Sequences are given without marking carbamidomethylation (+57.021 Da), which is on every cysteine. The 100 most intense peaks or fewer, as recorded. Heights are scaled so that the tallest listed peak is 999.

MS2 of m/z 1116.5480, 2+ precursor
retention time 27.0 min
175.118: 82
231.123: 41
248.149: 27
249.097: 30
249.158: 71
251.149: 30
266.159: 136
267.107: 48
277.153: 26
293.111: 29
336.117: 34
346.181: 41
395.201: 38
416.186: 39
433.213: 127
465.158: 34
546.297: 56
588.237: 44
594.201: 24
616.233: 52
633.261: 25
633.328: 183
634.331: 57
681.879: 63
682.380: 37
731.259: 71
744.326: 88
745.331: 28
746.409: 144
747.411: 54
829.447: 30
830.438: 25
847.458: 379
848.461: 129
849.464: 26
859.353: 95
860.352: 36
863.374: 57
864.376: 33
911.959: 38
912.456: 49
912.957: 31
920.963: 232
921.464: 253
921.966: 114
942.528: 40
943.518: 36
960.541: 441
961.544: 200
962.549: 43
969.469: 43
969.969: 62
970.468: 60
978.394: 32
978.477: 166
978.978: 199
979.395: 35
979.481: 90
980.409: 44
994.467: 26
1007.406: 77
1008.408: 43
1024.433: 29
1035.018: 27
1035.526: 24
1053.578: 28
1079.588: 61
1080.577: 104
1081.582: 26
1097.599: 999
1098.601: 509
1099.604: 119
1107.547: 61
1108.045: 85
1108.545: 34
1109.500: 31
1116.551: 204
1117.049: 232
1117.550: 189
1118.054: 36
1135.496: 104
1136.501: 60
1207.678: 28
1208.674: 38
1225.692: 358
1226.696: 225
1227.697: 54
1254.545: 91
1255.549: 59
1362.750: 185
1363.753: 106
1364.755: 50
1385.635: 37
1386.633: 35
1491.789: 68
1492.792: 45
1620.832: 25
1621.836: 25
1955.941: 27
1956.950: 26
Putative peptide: YLN(deam)GYEEHKHLTLSISGNR (confidence 99%)
Mods: deamidation on N3
Formula: C98H150N28O32
Calculated monoisotopic mass: 2231.0971 Da
Intensity explained: 91%
Protein: Phenylalanine--tRNA ligase beta subunit (pheT, A5FFM8)
Location: 595-613
Neutral mass: 2231.081 Da
Order not fixed by the main ion series: G4-Y5, G17-N18
Annotated peaks:
- y10, 1097.599
- y10 13C, 1098.601
- y9, 960.541
- y8, 847.458
- y11, 1225.692
- y16^2 13C, 921.464
- prec^2 13C, 1117.049
- y16^2, 920.963
- y11 13C, 1226.696
- prec^2, 1116.551
- y9 13C, 961.544
- y17^2 13C, 978.978
- prec^2 13C2, 1117.550
- y12, 1362.750
- y6, 633.328
- y17^2, 978.477
- y7, 746.409
- internal HK, 266.159
- y8 13C, 848.461
- y4, 433.213
- y10 13C2, 1099.604
- y16^2 13C2, 921.966
- y12 13C, 1363.753
- y10-NH3, 1080.577
- b9, 1135.496
- b10-H2O, 1254.545
- y17^2 13C2, 979.481
- prec-H2O^2 13C, 1108.045
- y1, 175.118
- b8, 1007.406
- a2, 249.158
- y13, 1491.789
- y12^2, 681.879
- y17-NH3^2, 969.969
- y10-H2O, 1079.588
- prec-H2O^2, 1107.547
- b9 13C, 1136.501
- y17-NH3^2 13C, 970.468
- b10-H2O 13C, 1255.549
- y6 13C, 634.331
- y5, 546.297
- y7 13C, 747.411
- y11 13C2, 1227.697
- y12 13C2, 1364.755
- y16-NH3^2, 912.456
- internal EH, 267.107
- y13 13C, 1492.792
- y17-H2O^2, 969.469
- y9 13C2, 962.549
- b8 13C, 1008.408
- y3, 346.181
- y9-H2O, 942.528
- y4-NH3, 416.186
- y16-H2O^2, 911.959
- y11-NH3, 1208.674
- internal EHK, 395.201
- b11, 1385.635
- y12^2 13C, 682.380
- y9-NH3, 943.518
- prec^2 13C3, 1118.054
- b11 13C, 1386.633
- internal N(deam)GY, 336.117
- internal N(deam)GYE, 465.158
- prec-H2O^2 13C2, 1108.545
- y16-NH3^2 13C, 912.957
- internal EH-H2O, 249.097
- internal HL, 251.149
- y8-H2O, 829.447
- internal YE, 293.111
- y11-H2O, 1207.678
- y18^2, 1035.018
- y17, 1955.941
- y8 13C2, 849.464
- y10-NH3 13C, 1081.582
- y17 13C, 1956.950
- b2, 277.153
- y14, 1620.832
- y8-NH3, 830.438
- y14 13C, 1621.836
- y18^2 13C, 1035.526

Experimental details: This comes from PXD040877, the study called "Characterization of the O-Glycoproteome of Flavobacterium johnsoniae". Taxonomy: Flavobacterium johnsoniae UW101. Conditions of this sample: strain: UW101; material: soluble fraction; extract: SDS-PAGE gel bands, trypsin digest. Proteins were cut into peptides with trypsin. Source instrument: Orbitrap Fusion Lumos.